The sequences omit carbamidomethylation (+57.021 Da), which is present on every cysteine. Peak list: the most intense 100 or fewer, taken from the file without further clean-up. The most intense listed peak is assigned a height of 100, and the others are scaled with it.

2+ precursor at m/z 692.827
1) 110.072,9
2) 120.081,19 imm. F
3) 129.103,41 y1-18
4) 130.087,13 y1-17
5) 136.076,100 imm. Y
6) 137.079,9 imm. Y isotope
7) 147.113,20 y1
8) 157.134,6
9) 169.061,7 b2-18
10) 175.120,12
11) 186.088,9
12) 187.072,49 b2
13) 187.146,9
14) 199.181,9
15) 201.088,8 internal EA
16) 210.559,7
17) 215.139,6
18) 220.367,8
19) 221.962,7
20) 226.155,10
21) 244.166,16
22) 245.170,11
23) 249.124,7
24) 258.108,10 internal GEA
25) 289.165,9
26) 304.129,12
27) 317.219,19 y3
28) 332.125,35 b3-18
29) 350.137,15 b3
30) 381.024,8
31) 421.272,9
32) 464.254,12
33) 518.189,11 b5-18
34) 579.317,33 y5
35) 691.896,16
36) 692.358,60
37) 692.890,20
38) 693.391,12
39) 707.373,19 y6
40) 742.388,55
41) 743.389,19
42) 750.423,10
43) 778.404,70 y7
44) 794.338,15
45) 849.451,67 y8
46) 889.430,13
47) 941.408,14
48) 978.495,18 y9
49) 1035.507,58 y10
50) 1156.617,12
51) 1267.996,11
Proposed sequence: EGYGEAAQFDGLK
Reliability: 99%
Modifications: none; Elemental formula: C61H89N15O22; Calculated mass: 1383.6307 Da; Taxon: Homo sapiens; Order taken from the database: E1-G2, F9-D10, G11-L12

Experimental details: This sample is of Homo sapiens origin. Ions fragmented via HCD.